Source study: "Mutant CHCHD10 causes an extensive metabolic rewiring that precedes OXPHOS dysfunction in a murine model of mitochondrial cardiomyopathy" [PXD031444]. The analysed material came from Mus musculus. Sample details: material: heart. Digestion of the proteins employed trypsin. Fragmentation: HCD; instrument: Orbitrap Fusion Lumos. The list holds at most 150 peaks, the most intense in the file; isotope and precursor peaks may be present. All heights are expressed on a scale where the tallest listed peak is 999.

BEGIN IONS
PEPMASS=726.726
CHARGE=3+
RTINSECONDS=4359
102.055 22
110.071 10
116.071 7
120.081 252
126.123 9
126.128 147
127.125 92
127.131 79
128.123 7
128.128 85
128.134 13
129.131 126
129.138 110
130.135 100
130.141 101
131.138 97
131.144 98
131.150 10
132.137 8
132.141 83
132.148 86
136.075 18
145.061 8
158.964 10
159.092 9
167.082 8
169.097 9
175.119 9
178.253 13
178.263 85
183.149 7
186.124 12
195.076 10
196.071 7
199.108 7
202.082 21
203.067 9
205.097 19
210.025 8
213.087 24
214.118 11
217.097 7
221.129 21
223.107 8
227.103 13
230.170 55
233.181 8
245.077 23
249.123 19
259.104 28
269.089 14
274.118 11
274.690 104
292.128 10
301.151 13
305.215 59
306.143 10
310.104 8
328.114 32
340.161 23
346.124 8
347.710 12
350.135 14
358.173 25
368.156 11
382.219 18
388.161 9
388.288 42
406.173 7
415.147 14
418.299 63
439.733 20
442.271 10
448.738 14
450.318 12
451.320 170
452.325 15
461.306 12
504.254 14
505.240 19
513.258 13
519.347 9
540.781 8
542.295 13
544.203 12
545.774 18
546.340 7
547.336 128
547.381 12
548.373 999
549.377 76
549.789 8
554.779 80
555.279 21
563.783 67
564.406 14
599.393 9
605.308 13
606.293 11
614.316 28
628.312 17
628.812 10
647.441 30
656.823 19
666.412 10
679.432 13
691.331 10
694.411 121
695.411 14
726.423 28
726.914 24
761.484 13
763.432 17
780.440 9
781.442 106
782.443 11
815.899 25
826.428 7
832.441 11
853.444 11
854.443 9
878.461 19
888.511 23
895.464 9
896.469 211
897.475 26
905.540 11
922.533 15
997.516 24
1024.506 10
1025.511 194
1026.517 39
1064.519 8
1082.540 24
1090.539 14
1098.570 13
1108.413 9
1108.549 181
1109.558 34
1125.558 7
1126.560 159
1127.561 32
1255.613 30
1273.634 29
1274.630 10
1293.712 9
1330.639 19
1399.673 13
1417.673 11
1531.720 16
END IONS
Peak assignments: 451.320 [y(1) +K(tmtpro)], 548.373 [y(2) +P], 274.690 [y(2)(2+)], 647.441 [y(3) +V], 761.484 [y(4) +N], 905.540 [y(6) +GS], 418.299 [b(1) +(tmtpro)-L], 547.336 [b(2) +E], 694.411 [b(3) +F], 781.442 [b(4) +S], 896.469 [b(5) +D], 1025.511 [b(6) +E], 1126.560 [b(7) +T], 1273.634 [b(8) +F], 1330.639 [b(9) +G], 1417.673 [b(10) +S], 1531.720 [b(11) +N], 888.511 [y(6)-NH3], 763.432 [b(4)-H2O], 878.461 [b(5)-H2O], 1108.549 [b(7)-H2O], 1255.613 [b(8)-H2O], 1399.673 [b(10)-H2O], 519.347 [a(2)], 666.412 [a(3)], 997.516 [a(6)], 1098.570 [a(7)], 145.061 [GS internal], 186.124 [NV-CO internal], 202.082 [SN internal], 203.067 [SD internal], 205.097 [FG internal], 214.118 [NV internal], 221.129 [TF-CO internal], 245.077 [DE internal], 249.123 [TF internal], 259.104 [GSN internal], 274.118 [FGS-H2O internal], 292.128 [FGS internal], 301.151 [SNV internal], 306.143 [TFG internal], 328.114 [DET-H2O internal], 346.124 [DET internal], 350.135 [FSD internal], 358.173 [GSNV internal], 406.173 [FGSN internal], 102.055 [imm(E)], 120.081 [imm(F)], 305.215 [whole tag], 126.123 [reporter ion], 126.128 [reporter ion], 127.125 [reporter ion], 127.131 [reporter ion], 128.123 [reporter ion], 128.128 [reporter ion], 128.134 [reporter ion], 129.131 [reporter ion], 129.138 [reporter ion], 130.135 [reporter ion], 130.141 [reporter ion], 131.138 [reporter ion], 131.144 [reporter ion], 131.150 [reporter ion], 132.137 [reporter ion], 132.141 [reporter ion], 132.148 [reporter ion], 452.325 [y(1) iso1], 549.377 [y(2) iso1], 695.411 [b(3) iso1], 782.443 [b(4) iso1], 897.475 [b(5) iso1], 1026.517 [b(6) iso1], 1109.558 [b(7)-H2O iso1], 1127.561 [b(7) iso1], 1274.630 [b(8) iso1]
Top hit: (tmtpro)-LEFSDETFGSNVPK(tmtpro)
Match confidence: near certain
Theoretical neutral mass: 2177.1501 Da
Matched intensity: 80%
Cleavages seen: 13 of 13
Source protein: Elongation factor G, mitochondrial (Gfm1, Q8K0D5)
Location: 567-580
Precursor neutral mass: 2177.156 Da
Stretches of unproven order: none